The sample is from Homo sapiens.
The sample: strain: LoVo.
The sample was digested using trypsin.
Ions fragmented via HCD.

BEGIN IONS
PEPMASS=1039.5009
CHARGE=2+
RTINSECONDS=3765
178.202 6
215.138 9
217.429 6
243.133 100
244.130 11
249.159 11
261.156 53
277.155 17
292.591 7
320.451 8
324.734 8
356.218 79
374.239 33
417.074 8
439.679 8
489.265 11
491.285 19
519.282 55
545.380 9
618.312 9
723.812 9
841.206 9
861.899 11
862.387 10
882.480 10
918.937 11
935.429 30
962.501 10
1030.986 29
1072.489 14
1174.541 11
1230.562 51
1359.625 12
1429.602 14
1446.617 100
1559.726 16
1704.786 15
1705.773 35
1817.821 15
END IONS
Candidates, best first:
#1 LEIYISEGTHSTEEDINK, 0.99
Calculated monoisotopic mass: 2076.9851 Da; Precursor error: +1.0 ppm; Cleavages seen: 11 of 17; Source protein: Cytosolic iron-sulfur assembly component 2A (CIAO2A, Q9H5X1); Organism: Homo sapiens
Peak identities: a2 = 215.138 | b2 = 243.133 | y2-17 = 244.130 | internal IY-28 = 249.159 | y2 = 261.156 | internal IY = 277.155 | b3 = 356.218 | y3 = 374.239 | y4 = 489.265 | a4 = 491.285 | b4 = 519.282 | y5 = 618.312 | y13(2+) = 723.812 | y15(2+) = 861.899 | y8 = 935.429 | precursor-17(2+) = 1030.986 | y9 = 1072.489 | y11 = 1230.562 | y13-17 = 1429.602 | y13 = 1446.617 | y14 = 1559.726 | b15 = 1704.786 | y15-17 = 1705.773 | b16 = 1817.821